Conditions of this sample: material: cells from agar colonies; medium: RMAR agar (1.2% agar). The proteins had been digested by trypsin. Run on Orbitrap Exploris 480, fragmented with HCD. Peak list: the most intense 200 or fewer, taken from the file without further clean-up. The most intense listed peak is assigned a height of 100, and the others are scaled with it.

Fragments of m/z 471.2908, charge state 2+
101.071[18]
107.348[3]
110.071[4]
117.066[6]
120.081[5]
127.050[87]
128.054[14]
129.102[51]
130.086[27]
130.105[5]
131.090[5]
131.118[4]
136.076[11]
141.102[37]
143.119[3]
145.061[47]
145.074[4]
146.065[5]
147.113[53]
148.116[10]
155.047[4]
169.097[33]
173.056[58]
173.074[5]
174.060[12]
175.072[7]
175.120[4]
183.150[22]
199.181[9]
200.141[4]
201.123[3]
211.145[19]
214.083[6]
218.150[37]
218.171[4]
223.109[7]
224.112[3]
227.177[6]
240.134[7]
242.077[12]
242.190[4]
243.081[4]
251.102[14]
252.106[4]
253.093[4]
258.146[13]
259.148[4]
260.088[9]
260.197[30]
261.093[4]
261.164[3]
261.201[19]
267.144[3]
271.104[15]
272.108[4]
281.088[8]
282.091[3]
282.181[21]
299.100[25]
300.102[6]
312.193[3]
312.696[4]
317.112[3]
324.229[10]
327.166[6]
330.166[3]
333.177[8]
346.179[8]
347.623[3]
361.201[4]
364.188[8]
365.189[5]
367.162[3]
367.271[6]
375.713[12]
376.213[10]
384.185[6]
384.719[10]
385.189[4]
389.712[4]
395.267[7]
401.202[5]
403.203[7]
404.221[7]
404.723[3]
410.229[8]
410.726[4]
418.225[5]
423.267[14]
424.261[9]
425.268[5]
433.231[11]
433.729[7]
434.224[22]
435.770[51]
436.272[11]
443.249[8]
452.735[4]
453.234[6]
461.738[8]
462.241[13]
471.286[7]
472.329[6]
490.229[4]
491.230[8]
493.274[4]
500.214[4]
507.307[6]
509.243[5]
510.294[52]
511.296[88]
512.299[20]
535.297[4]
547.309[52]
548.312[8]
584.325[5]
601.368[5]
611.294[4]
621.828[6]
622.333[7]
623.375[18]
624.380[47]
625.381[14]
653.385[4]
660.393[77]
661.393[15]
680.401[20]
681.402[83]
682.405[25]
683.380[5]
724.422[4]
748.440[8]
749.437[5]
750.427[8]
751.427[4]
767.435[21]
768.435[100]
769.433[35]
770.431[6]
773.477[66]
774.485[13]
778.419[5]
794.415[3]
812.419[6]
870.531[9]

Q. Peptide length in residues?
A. The peptide has 9 residues.

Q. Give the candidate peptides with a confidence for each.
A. APLIITDAK (90%)

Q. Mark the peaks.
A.
m/z 147.113: y1+
m/z 218.150: y2+
m/z 333.177: y3+
m/z 434.224: y4+
m/z 547.309: y5+
m/z 660.393: y6+
m/z 773.477: y7+
m/z 870.531: y8+
m/z 435.770: y8++
m/z 169.097: b2+
m/z 282.181: b3+
m/z 395.267: b4+
m/z 724.422: b7+
m/z 129.102: y1-H2O+
m/z 130.086: y1-NH3+
m/z 200.141: y2-H2O+
m/z 201.123: y2-NH3+
m/z 141.102: a2+
m/z 367.271: a4+
m/z 471.286: precursor++
m/z 324.229: internal PLI
m/z 330.166: internal ITD
m/z 401.202: internal ITDA
m/z 443.249: internal IITD
m/z 653.385: internal PLIITD
m/z 130.105: y1-H2O+ isotope
m/z 131.090: y1-NH3+ isotope
m/z 148.116: y1+ isotope
m/z 436.272: y8++ isotope
m/z 548.312: y5+ isotope
m/z 661.393: y6+ isotope
m/z 774.485: y7+ isotope

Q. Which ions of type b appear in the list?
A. b2, b3, b4 and b7.

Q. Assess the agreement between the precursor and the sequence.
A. That is an error of +8.2 ppm, since the calculated m/z is 471.2869.

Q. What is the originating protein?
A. DUF1573 domain-containing protein (Celly_0128, F0RG03, Cellulophaga lytica), residues 79 to 87.

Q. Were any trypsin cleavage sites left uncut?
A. The peptide contains none.